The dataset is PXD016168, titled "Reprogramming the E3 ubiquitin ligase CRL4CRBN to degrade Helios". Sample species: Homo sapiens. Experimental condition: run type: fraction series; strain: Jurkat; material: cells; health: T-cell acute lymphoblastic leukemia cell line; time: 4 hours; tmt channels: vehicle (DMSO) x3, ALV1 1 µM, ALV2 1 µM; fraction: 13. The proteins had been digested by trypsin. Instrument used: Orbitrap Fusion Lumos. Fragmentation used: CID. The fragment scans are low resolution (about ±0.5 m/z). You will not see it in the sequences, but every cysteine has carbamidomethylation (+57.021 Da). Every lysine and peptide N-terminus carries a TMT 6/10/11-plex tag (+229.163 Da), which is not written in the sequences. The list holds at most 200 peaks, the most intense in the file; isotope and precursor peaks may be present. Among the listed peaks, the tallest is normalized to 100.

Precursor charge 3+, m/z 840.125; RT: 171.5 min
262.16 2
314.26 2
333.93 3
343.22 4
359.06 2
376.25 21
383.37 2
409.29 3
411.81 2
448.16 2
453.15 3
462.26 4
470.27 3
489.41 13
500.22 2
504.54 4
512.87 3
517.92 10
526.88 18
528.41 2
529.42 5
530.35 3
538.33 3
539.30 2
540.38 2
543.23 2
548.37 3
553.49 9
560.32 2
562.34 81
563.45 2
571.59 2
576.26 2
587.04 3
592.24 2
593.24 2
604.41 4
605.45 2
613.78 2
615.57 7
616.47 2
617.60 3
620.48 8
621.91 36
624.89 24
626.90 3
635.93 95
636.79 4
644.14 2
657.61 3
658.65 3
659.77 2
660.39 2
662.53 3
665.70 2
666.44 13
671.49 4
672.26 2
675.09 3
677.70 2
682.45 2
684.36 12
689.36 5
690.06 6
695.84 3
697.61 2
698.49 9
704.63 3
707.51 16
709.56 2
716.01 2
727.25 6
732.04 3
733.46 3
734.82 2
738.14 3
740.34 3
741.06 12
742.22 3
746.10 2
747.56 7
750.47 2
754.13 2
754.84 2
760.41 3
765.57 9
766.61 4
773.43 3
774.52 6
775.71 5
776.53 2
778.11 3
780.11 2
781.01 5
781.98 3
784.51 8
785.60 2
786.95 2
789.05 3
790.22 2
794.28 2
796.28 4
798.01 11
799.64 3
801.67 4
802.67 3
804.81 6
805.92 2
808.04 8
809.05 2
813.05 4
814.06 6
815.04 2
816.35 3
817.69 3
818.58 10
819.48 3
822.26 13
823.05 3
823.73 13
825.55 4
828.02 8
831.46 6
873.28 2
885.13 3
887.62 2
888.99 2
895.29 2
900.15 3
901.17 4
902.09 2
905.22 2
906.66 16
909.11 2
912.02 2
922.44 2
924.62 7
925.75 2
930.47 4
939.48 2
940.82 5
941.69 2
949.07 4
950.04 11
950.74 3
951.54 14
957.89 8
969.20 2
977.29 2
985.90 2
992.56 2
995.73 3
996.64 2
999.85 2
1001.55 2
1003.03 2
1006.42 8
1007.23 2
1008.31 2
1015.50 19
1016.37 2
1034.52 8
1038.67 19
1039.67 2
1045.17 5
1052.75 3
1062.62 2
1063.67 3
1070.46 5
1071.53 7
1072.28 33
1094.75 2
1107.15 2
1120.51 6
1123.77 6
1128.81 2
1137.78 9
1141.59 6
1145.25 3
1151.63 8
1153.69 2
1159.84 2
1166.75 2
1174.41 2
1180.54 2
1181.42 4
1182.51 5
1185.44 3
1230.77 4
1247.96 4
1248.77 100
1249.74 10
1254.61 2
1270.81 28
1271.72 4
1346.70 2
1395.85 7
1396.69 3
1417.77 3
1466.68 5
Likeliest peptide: SLVHVGTEAFPISDESMIK
Probability: 99%
Runners-up: n/a
Modified residues: only the fixed ones; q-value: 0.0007; Protein match: DNA excision repair protein ERCC-5 (ERCC5, P28715); Protein positions: 477-495; Organism: Homo sapiens
Peak assignments: 1248.77 y9 | 635.93 b10^2 | 562.34 b9^2 | 1072.28 b18^2 | 1270.81 b10 | 624.89 y9^2 | 376.25 y1 | 1038.67 y7 | 1015.50 b17^2 | 526.88 b8^2 | 906.66 b15^2 | 707.51 y4 | 951.54 y6 | 489.41 y2 | 666.44 b4 | 741.06 b12^2 | 684.36 b11^2 | 950.04 b16^2 | 1249.74 y9 13C | 818.58 y5-18 | 698.49 y10^2 | 765.57 b5 | 553.49 b9-18^2 | 1034.52 b8-18 | 1151.63 y8 | 620.48 y3 | 1395.85 y10 | 1123.77 b9 | 529.42 b3 | 1271.72 b10 13C | 766.61 b5 13C | 1052.75 b8 | 1396.69 y10 13C | 1039.67 y7 13C